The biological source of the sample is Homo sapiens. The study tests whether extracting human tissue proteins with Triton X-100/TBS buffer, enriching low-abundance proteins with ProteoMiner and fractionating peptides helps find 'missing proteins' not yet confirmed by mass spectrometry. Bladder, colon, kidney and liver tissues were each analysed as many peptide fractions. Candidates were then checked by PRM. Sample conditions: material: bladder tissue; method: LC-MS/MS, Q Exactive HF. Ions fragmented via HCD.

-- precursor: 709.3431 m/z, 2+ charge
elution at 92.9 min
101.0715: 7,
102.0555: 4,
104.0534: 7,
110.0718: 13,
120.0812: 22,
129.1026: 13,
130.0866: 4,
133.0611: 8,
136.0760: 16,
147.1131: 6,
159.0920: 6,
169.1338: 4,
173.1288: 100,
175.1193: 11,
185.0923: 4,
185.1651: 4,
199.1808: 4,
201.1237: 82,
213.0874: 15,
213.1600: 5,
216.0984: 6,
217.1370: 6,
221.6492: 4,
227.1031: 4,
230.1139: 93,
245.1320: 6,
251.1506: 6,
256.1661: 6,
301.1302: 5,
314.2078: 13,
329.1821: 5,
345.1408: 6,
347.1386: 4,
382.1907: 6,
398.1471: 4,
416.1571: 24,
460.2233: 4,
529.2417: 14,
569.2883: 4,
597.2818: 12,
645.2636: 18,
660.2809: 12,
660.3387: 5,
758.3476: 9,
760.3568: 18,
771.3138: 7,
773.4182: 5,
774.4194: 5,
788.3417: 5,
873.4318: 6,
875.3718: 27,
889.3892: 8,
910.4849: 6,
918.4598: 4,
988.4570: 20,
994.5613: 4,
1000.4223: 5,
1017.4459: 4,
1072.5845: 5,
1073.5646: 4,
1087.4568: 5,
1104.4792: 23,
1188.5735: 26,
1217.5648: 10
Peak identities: 101.0715 imm Q, 104.0534 imm M, 110.0718 imm H, 133.0611 y1, 136.0760 imm Y, 173.1288 a2, 201.1237 b2, 213.0874 y2-17, 216.0984 int SQ, 217.1370 int ML-28, 230.1139 y2, 245.1320 int ML, 251.1506 int LH, 301.1302 int HY, 314.2078 b3, 329.1821 int LSQ, 345.1408 y3, 347.1386 int SQM, 382.1907 int MLH, 416.1571 int HYD, 460.2233 int LSQM, 529.2417 int LHYD, 645.2636 y5, 660.3387 b6, 758.3476 y6, 773.4182 b7, 889.3892 y7, 910.4849 b8, 1000.4223 y8-17, 1017.4459 y8, 1087.4568 y9-17, 1104.4792 y9, 1188.5735 b10, 1217.5648 y10
Top hit: SLLSQMLHYDPN (confidence 0.99)
Molecular formula: C62H96N16O20S | Calculated mass: 1416.6708 Da | Precursor mass error: +0.6 ppm | Share of listed intensity explained: 70% | Backbone bonds with an ion: 10 of 11 | Organism: Homo sapiens | Observed mass: 1416.672 Da | Residues whose order the peaks leave open: S1-L2